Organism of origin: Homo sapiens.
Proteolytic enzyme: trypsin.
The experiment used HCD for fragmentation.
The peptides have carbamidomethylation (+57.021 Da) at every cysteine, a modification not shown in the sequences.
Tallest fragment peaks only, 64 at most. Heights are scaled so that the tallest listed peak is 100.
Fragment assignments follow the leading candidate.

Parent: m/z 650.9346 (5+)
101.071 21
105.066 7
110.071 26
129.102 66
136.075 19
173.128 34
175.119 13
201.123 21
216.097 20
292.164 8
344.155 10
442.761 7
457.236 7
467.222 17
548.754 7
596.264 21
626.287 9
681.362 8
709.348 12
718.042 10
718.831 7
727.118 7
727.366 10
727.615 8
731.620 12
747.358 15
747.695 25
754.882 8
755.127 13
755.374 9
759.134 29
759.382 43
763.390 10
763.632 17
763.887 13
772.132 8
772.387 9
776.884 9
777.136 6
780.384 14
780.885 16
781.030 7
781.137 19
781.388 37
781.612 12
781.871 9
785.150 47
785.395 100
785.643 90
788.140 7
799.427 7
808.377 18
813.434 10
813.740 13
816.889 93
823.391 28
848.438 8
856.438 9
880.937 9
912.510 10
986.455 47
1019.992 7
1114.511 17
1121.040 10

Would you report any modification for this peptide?
No, none to report.

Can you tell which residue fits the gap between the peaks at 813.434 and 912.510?
They sit 99.076 apart, and that matches valine (V) (residue mass 99.068).

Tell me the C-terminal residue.
Arginine [R].

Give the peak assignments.
imm(Q) = 101.07 | imm(H) = 110.07 | imm(Y) = 136.08 | a2 = 173.13 | y1 = 175.12 | b2 = 201.12 | int(SQQ) = 344.16 | b4 = 457.24 | y3 = 467.22 | y8-H2O++ = 548.75 | y4 = 596.26 | y9++ = 626.29 | y5 = 709.35 | y11++ = 718.83 | y18+++ = 747.36 | y18+++ M+1 = 747.70 | y19+++ = 780.38 | y13-NH3++ = 808.38 | b7 = 813.43 | y13++ = 816.89 | y6 = 823.39 | y14++ = 880.94 | b8 = 912.51 | y7 = 986.46 | y8 = 1114.51

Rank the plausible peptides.
LSQQLDKVVTTNYKPVANHQYNIEYER
Conf.: very high, 99%

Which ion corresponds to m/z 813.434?
What appears at m/z 813.434 is b7, namely the first 7 residues (LSQQLDK), charge 1+.

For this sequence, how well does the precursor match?
Error -1.6 ppm vs. calculated m/z 650.9356.

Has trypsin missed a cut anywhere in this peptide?
1 left uncut: after K7.

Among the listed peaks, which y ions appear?
y1, y3, y4, y5, y6, y7, y8, y9, y11, y13, y14, y18 and y19.